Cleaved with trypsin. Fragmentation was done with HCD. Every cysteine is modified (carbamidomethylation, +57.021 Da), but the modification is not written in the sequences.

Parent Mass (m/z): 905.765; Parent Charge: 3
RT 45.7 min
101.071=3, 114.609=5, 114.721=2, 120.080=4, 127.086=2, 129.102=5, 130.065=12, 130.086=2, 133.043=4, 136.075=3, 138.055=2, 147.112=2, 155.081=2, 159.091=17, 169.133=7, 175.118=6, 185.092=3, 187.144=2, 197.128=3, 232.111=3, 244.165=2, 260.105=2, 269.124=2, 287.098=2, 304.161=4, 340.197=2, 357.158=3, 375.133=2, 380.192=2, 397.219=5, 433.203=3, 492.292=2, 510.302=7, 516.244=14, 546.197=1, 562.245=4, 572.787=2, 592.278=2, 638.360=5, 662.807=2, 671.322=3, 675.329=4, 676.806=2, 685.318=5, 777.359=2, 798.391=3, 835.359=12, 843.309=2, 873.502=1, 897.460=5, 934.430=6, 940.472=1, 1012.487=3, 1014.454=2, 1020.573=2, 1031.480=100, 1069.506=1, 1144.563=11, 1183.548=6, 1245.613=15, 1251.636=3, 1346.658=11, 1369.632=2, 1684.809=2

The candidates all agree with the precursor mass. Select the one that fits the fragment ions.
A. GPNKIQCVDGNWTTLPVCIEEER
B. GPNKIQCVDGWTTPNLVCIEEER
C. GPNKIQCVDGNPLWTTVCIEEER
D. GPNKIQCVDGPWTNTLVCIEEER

GPNKIQCVDGNWTTLPVCIEEER, candidate A. Number of matched b and y ions: 27 for A, 16 for B, 18 for C and 16 for D.

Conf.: secure
Peak annotations:
y1	175.118
y2	304.161
y3	433.203
y4	562.245
y5	675.329
y6	835.359
y7	934.430
y8	1031.480
y8++	516.244
y9	1144.563
y9++	572.787
y10	1245.613
y11	1346.658
b2	155.081
b3	269.124
b4	397.219
b5	510.302
b6	638.360
b7	798.391
b8	897.460
b9	1012.487
b10	1069.506
b11	1183.548
b11++	592.278
b12	1369.632
b12++	685.318
b15	1684.809
y8-NH3	1014.454
b4-NH3	380.192
b5-H2O	492.292
b12-NH3++	676.806
b14-H2O++	777.359
a2	127.086
internal PV-CO	169.133
internal PV	197.128
internal CV-CO	232.111
internal CV	260.105
internal DGN	287.098
internal PNK	340.197
internal PVC	357.158
internal CVD	375.133
Imm-Q	101.071
Imm-C(cam)	133.043
Imm-W	159.091